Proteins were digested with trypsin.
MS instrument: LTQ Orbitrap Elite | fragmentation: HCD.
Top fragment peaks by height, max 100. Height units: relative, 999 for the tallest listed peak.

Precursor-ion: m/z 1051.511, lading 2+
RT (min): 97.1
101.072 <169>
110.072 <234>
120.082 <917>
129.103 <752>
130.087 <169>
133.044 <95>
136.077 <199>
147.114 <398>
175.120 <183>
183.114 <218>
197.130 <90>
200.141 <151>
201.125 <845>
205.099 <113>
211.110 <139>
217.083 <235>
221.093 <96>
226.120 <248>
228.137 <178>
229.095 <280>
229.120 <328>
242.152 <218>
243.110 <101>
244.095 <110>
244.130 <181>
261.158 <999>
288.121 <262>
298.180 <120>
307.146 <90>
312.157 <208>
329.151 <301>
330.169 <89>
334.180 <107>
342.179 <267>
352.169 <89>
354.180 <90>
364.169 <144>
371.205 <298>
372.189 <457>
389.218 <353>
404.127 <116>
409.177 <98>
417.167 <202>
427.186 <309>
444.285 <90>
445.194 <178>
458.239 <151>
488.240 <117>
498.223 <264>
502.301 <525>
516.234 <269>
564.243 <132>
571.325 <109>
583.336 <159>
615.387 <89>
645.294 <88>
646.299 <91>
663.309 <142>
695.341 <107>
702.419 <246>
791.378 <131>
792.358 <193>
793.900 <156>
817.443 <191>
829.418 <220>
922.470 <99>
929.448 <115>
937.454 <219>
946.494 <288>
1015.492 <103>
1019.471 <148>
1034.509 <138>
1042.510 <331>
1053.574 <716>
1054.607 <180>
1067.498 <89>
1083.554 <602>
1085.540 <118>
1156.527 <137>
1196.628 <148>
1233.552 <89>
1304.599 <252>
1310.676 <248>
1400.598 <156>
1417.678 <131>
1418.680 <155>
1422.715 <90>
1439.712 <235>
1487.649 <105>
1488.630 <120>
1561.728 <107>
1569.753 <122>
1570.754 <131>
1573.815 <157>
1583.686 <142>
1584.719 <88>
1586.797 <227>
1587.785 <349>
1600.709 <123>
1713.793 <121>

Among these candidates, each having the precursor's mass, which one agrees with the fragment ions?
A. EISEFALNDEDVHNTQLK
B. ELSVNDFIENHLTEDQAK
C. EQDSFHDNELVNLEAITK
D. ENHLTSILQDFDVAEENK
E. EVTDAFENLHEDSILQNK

E.

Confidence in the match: near certain
Interpreted peaks: 101.072 (imm(Q)); 110.072 (imm(H)); 120.082 (imm(F)); 129.103 (y(1)-18); 130.087 (y(1)-17); 147.114 (y(1)); 200.141 (int(NL-28)); 201.125 (a(2)); 211.110 (b(2)-18); 217.083 (int(TD)); 228.137 (int(NL)); 229.120 (b(2)); 242.152 (int(LQ)); 243.110 (int(QN)); 244.095 (int(EN)); 244.130 (y(2)-17); 261.158 (y(2)); 288.121 (int(TDA)); 312.157 (b(3)-18); 330.169 (b(3)); 371.205 (y(3)-18); 372.189 (y(3)-17); 389.218 (y(3)); 427.186 (b(4)-18); 445.194 (b(4)); 488.240 (a(5)); 498.223 (b(5)-18); 502.301 (y(4)); 516.234 (b(5)); 615.387 (y(5)); 645.294 (b(6)-18); 663.309 (b(6)); 702.419 (y(6)); 792.358 (b(14)-17(2+)); 793.900 (y(13)(2+)); 817.443 (y(7)); 829.418 (y(14)(2+)); 929.448 (y(8)-17); 937.454 (y(16)(2+)); 946.494 (y(8)); 1019.471 (b(9)); 1042.510 (precursor-18(2+)); 1083.554 (y(9)); 1156.527 (b(10)); 1196.628 (y(10)); 1310.676 (y(11)); 1400.598 (b(12)); 1422.715 (y(12)-17); 1439.712 (y(12)); 1487.649 (b(13)); 1569.753 (y(13)-17); 1570.754 (y(13)-17 iso1); 1583.686 (b(14)-17); 1586.797 (y(13)); 1600.709 (b(14)); 1713.793 (b(15))